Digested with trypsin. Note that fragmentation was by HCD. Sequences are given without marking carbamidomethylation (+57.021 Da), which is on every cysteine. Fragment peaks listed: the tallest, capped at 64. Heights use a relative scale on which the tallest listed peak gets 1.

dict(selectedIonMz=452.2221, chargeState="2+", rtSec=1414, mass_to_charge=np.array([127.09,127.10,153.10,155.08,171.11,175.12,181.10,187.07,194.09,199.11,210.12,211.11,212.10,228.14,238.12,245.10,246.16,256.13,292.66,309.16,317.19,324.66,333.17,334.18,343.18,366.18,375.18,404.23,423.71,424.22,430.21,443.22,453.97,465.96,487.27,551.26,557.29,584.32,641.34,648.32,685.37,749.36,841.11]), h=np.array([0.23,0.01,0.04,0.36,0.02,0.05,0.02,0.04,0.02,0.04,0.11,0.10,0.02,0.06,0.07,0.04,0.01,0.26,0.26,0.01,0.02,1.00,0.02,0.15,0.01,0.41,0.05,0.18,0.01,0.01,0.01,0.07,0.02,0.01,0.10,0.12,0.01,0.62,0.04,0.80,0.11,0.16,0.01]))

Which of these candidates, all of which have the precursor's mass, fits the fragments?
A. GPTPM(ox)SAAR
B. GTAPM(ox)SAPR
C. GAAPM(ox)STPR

Answer: A (GPTPM(ox)SAAR). b and y ion matches: 12 for A, 2 for B and 2 for C.

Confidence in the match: 99%
Ion assignments:
- 175.12: y1
- 246.16: y2
- 317.19: y3
- 404.23: y4
- 551.26: y5
- 648.32: y6
- 324.66: y6²⁺
- 749.36: y7
- 375.18: y7²⁺
- 423.71: y8²⁺
- 155.08: b2
- 256.13: b3
- 487.27: y5-CH4SO
- 584.32: y6-CH4SO
- 292.66: y6-CH4SO²⁺
- 685.37: y7-CH4SO
- 343.18: y7-CH4SO²⁺
- 366.18: y7-H2O²⁺
- 238.12: b3-H2O
- 127.09: a2
- 228.14: a3
- 443.22: parent-H2O²⁺
- 171.11: internal-PT-CO
- 181.10: internal-PT-H2O
- 199.11: internal-PT
- 245.10: internal-PM(ox)